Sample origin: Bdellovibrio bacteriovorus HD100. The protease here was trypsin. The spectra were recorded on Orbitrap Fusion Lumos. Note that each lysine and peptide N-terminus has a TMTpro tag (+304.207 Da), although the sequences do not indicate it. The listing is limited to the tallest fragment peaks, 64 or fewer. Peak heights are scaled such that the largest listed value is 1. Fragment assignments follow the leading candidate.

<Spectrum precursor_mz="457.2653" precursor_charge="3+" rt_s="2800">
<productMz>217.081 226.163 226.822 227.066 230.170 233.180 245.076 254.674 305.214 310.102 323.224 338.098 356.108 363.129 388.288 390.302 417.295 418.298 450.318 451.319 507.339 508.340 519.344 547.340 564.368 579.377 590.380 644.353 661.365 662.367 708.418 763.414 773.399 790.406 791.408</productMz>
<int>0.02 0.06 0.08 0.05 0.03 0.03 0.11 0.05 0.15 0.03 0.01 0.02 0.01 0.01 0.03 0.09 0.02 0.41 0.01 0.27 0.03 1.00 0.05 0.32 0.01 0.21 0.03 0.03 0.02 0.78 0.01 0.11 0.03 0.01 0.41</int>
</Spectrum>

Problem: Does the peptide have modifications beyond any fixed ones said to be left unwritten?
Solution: Nope.

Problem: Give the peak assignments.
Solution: 451.319 is y1+ | 226.163 is y1++ | 508.340 is y2+ | 254.674 is y2++ | 579.377 is y3+ | 708.418 is y4+ | 418.298 is b1+ | 547.340 is b2+ | 662.367 is b3+ | 791.408 is b4+ | 644.353 is b3-H2O+ | 773.399 is b4-H2O+ | 390.302 is a1+ | 519.344 is a2+ | 763.414 is a4+ | 217.081 is internal ED-CO | 227.066 is internal ED-H2O | 245.076 is internal ED | 305.214 is cleaved tag

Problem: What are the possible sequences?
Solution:
  LEDEAGK (0.99)

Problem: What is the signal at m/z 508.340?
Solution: m/z 508.340 = y2+; the last 2 residues (GK), charge 1+.